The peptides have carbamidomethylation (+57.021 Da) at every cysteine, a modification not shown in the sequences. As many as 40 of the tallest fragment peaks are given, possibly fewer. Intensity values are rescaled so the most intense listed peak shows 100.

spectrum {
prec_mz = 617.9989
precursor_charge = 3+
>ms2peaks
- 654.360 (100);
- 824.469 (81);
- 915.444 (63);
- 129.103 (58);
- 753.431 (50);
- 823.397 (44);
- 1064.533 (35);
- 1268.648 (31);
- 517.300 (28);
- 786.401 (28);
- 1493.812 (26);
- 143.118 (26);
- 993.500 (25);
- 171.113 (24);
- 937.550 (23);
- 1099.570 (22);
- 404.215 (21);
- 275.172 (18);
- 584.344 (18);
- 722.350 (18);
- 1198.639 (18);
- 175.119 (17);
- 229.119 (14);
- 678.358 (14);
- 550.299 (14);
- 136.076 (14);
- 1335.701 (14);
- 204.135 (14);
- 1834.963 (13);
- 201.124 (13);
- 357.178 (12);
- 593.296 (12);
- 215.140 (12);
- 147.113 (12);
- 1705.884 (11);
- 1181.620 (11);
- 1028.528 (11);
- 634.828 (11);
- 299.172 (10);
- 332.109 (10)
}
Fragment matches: {"147.11": "y1+", "204.14": "y2+", "275.17": "y3+", "404.22": "y4+", "517.30": "y5+", "654.36": "y6+", "753.43": "y7+", "824.47": "y8+", "937.55": "y9+", "1181.62": "y11+", "1268.65": "y12+", "634.83": "y12++", "584.34": "b5+", "786.40": "b7+", "915.44": "b8+", "1028.53": "b9+", "1099.57": "b10+", "1198.64": "b11+", "1335.70": "b12+", "1705.88": "b16+", "129.10": "y1-H2O+", "143.12": "int(AV-CO)", "171.11": "int(AV)", "201.12": "int(DL-CO)", "229.12": "int(DL)", "332.11": "int(SDE)", "357.18": "int(QDL)"}
Sequence: KQDLVSDEIAVHIEAGK - very strong, 99%
PTMs: none | Precursor mass error: +0.6 ppm | Intensity explained: 74% | Backbone bonds with an ion: 12 of 16 | Taxon: Enterobacter cloacae

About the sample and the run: Organism(s): Enterobacter cloacae. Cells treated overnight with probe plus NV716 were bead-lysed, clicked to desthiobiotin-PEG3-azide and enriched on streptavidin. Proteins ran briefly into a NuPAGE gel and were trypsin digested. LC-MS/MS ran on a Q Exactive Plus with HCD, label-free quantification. Conditions of this sample: strain: ATCC 23355; material: cell lysate; extract: streptavidin enrichment of click-labelled proteins. Proteolysis: trypsin. For these measurements the instrument was Q Exactive Plus. Where isotope peaks gave a fragment's charge, it was converted to its singly charged m/z.